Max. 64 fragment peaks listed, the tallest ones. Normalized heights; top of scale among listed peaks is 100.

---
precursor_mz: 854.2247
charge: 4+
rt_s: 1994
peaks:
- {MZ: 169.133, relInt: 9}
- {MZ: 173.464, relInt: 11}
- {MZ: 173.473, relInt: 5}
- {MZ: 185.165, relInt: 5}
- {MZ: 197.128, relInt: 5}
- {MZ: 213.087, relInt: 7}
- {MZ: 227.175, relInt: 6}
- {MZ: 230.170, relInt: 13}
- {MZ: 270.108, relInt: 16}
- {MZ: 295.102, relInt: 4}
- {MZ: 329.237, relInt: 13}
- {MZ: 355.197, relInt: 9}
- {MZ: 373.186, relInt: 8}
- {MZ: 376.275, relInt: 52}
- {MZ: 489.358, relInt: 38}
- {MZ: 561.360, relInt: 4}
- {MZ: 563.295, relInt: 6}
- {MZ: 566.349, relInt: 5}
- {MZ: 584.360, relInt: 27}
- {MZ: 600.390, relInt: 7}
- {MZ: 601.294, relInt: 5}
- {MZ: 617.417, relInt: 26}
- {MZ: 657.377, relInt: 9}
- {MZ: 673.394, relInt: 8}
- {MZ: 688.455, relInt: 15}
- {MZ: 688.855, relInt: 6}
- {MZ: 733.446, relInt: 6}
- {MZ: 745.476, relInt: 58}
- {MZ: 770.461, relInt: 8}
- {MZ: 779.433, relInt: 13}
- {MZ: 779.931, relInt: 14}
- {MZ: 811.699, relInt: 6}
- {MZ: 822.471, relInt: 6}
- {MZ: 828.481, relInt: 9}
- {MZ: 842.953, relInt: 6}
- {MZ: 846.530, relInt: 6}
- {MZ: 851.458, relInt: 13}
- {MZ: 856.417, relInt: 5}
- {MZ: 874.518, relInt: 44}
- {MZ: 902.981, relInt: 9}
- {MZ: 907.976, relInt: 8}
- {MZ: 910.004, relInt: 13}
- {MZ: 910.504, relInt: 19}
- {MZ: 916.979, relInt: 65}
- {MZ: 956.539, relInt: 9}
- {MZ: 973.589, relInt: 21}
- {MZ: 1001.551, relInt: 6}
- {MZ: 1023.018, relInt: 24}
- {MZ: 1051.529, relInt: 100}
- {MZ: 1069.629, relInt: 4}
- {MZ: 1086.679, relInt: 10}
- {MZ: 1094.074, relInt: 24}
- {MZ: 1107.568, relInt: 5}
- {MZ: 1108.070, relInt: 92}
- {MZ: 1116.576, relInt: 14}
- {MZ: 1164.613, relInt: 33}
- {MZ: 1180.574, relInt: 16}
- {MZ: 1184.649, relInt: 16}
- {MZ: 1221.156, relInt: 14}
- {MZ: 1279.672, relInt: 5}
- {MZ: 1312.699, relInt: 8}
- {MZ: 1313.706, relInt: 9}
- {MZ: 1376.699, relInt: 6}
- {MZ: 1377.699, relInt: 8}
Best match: [TMT6plex]-AFLTALSQQRPDGSMPDGIILVEGAQLK[TMT6plex] - very high, 99%
Elemental formula: C146[13C]8H255N37[15N]2O45S
Monoisotopic mass: 3412.8794 Da
Error: -2.8 ppm
Backbone bonds with an ion: 18 of 27
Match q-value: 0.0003
Observed mass: 3412.870 Da
Peak identities: b18^2 at 1051.529, b19^2 at 1108.070, b15^2 at 916.979, y5 at 745.476, y1 at 376.275, y6 at 874.518, y2 at 489.358, b20^2 at 1164.613, y3 at 617.417, b17^2 at 1023.018, y7 at 973.589, int(PDG) at 270.108, y4 at 688.455, b12^2 isotope at 779.931, b21^2 at 1221.156, b12^2 at 779.433, intact tag at 230.170, b14^2 at 851.458, y8 at 1086.679, b15-H2O^2 at 907.976, b10^2 at 673.394, int(PD) at 213.087, b6 at 846.530, b5 at 733.446, int(II) at 227.175, b14-NH3^2 at 842.953, b3 at 561.360

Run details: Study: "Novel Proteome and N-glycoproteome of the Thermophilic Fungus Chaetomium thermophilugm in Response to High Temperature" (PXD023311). Derived from Thermochaetoides thermophila. The sample: strain: CGMCC 3.17990; material: mycelium; medium: CCM medium; time: 3 days growth; temperature: 30, 50 and 55 °C mixed in one TMT set; fraction: 1. Digestion protease: trypsin. The instrument in this experiment was Q Exactive Plus; ions were fragmented by HCD.